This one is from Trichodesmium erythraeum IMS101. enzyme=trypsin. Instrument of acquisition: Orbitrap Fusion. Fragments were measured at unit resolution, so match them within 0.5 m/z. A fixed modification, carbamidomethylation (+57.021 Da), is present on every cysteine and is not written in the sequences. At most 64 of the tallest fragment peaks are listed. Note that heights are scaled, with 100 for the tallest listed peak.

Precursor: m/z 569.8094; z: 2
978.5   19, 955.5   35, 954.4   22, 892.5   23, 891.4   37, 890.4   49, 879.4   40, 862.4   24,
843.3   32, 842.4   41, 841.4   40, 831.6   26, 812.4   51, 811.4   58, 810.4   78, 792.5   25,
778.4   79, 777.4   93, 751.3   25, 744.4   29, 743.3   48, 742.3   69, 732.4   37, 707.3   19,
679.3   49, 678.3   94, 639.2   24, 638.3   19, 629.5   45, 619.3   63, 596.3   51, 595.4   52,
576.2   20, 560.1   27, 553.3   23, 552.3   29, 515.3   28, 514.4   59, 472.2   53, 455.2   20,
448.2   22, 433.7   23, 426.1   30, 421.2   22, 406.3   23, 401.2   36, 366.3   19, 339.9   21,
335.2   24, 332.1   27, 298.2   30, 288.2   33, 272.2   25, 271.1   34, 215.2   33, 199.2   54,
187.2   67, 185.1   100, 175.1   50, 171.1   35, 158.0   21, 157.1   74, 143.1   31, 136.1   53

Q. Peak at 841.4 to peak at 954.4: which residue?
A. The spacing of 113.0 matches leucine or isoleucine (L/I), whose residue mass is 113.1.

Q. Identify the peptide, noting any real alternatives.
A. ALLVM[Oxidation]FICR
Assignment confidence: secure, 99%
Also possible: none

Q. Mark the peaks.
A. 175.1 is y1 +R, 335.2 is y2 +C, 448.2 is y3 +I, 595.4 is y4 +F, 742.3 is y5 +M[Oxidation], 841.4 is y6 +V, 421.2 is y6 2+, 954.4 is y7 +L, 185.1 is b2 +AL, 157.1 is a2 or y1-H2O, 298.2 is b3 or y4 2+

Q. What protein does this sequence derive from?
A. Redoxin (Tery_3842, Q10XZ0), residues 39 to 47.